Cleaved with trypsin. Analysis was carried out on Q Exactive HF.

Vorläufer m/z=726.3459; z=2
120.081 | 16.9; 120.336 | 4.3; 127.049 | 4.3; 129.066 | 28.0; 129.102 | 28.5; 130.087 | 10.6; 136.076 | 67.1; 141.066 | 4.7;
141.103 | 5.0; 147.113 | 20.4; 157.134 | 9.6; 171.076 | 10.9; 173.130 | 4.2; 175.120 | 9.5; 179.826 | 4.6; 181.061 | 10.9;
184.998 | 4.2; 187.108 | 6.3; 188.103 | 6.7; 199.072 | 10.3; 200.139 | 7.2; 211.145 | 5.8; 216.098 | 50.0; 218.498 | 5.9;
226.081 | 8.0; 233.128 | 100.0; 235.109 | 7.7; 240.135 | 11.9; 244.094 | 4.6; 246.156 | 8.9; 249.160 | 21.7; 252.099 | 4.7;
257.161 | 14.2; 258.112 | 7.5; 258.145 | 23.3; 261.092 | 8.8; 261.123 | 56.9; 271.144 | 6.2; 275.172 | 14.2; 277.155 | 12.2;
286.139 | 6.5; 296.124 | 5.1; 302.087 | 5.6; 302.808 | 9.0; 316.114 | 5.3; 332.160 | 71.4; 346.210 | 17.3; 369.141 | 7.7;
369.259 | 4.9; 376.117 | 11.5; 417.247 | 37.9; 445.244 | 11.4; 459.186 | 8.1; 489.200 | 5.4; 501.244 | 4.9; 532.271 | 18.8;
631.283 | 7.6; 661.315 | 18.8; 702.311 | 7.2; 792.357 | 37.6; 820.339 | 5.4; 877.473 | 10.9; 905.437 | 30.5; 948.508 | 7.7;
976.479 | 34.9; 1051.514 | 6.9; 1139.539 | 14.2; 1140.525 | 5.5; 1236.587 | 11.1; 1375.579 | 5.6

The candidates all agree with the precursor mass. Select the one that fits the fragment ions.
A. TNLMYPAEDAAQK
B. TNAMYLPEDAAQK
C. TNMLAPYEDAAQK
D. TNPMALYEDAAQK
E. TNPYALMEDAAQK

The answer is TNPYALMEDAAQK, option E. For the b and y ions, the match counts are 8 for A, 8 for B, 8 for C, 9 for D and 12 for E.

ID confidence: very strong
Identified fragments: 233.128 is int PY-CO | 332.160 is int PYA | 136.076 is imm(Y) | 261.123 is int PY | 216.098 is b2+ | 417.247 is y4+ | 792.357 is y7+ | 976.479 is y9+ | 905.437 is y8+ | 129.102 is y1-H2O+ | 258.145 is y2-NH3+ | 147.113 is y1+ | 661.315 is y6+ | 532.271 is y5+ | 346.210 is y3+ | 257.161 is y2-H2O+ | 1139.539 is y10+ | 275.172 is y2+ | 376.117 is int MED | 445.244 is int PYAL | 1236.587 is y11+ | 130.087 is y1-NH3+ | 199.072 is b2-NH3+ | 261.092 is int ME | 459.186 is b4-NH3+ | 235.109 is int YA | 188.103 is a2+ | 489.200 is int LMED | 316.114 is int EDA | 296.124 is b3-NH3+